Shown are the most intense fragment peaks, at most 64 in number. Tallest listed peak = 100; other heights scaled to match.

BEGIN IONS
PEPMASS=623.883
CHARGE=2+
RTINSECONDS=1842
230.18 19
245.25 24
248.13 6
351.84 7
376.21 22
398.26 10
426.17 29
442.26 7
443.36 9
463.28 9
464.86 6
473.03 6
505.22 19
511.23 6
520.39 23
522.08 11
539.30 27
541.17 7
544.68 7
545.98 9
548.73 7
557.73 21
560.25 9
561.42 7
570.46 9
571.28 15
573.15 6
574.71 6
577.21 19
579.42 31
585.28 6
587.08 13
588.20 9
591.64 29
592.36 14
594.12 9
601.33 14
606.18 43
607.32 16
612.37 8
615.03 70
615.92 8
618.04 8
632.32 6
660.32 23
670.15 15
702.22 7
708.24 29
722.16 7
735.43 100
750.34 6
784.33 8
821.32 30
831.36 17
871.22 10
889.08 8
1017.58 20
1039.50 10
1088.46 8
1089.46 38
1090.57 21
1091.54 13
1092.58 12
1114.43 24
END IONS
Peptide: (tmt)-PVLMNSK(tmt)
Conf.: fairly high, 95%
Bonds covered: 5 of 6; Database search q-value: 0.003; Species: Homo sapiens; Observed mass: 1245.751 Da
Fragment matches: [(376.21, "y1"), (398.26, "a2"), (426.17, "b2"), (463.28, "y2"), (511.23, "a3"), (539.30, "b3"), (560.25, "y3-NH3"), (577.21, "y3"), (615.03, "precursor-H2O++"), (670.15, "b4"), (708.24, "y4"), (784.33, "b5"), (821.32, "y5")]

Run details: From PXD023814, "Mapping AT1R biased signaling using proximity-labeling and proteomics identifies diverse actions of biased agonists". The sample was obtained from Homo sapiens. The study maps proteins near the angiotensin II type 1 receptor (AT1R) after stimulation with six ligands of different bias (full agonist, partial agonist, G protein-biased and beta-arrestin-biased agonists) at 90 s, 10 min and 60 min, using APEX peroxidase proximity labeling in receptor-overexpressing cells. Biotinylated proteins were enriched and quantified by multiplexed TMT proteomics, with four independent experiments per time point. Conditions of this sample: material: cells (streptavidin-enriched proximity-labeled proteins); genotype: doxycycline-inducible AT1R-APEX overexpression; extract: biotin-streptavidin enrichment; method: TMT multiplexed labeling, Orbitrap. The protease here was trypsin. Fragmented by CID. MS2 resolution: low (0.5 m/z tolerance).